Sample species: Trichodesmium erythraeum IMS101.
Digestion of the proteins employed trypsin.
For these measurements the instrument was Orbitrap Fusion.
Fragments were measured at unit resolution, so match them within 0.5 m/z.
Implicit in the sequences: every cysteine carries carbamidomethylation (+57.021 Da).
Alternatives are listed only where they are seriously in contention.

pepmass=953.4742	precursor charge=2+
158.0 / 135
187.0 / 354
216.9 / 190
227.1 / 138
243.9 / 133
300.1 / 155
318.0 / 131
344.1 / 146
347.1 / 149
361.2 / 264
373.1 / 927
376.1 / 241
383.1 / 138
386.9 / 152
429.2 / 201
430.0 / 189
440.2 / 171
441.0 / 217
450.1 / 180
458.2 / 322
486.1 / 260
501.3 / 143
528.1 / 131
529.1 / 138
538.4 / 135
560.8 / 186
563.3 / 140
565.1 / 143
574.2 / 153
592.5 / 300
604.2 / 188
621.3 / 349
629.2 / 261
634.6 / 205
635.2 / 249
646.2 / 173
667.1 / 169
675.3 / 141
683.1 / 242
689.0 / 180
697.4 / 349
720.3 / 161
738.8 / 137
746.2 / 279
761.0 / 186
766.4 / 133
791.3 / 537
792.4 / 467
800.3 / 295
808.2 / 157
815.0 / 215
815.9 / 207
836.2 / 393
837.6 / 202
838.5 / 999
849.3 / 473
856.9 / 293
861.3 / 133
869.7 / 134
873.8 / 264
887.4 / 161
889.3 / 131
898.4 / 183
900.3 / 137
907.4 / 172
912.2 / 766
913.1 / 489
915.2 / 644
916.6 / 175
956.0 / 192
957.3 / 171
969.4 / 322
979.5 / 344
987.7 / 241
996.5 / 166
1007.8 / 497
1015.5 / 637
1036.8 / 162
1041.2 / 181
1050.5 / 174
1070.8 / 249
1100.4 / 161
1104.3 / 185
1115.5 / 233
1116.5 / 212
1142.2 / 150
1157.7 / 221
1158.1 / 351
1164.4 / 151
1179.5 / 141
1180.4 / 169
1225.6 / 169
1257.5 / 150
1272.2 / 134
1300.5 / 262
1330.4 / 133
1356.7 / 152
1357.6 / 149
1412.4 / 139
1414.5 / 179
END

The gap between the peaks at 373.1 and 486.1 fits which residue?
Observed 113.0, residue mass 113.1, matched to leucine or isoleucine (L/I).

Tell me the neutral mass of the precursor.
Computed: 1904.934 Da. Method: (m/z − 1.00728) × 2.

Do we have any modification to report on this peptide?
Affirmative: oxidation on M9.

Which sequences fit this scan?
DAGEIIQGM(+15.99)AIAVNMGATK [0.99]

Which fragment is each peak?
187.0: b_2, 243.9: b_3, 373.1: b_4, 376.1: y_4, 458.2: a_5, 486.1: b_5, 604.2: y_6-NH3, 621.3: y_6, 720.3: y_7, 766.4: b_8-H2O, 791.3: y_8, 1115.5: b_11, 1179.5: y_12

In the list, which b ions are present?
b2, b3, b4, b5 and b11.

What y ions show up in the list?
y4, y6, y7, y8 and y12.